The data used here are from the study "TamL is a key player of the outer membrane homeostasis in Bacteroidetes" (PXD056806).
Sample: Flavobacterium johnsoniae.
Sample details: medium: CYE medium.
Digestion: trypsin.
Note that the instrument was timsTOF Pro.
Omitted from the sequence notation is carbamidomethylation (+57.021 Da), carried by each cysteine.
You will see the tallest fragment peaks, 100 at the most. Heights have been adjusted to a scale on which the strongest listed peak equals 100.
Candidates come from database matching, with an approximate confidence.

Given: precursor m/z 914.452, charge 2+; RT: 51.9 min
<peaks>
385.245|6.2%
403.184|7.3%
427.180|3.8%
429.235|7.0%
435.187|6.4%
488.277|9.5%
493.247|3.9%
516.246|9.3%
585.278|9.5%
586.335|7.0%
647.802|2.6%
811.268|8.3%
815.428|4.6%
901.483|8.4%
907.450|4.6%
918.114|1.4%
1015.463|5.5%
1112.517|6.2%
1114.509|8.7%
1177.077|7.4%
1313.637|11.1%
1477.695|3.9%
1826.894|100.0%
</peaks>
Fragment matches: b4 403.184; b6-H2O 585.278; y11-H2O²⁺ 647.802; y7 815.428; y9 1112.517
Sequence: SSDIISLHCPLNDQTK (confidence 60%)
Precursor neutral mass: 1826.889 Da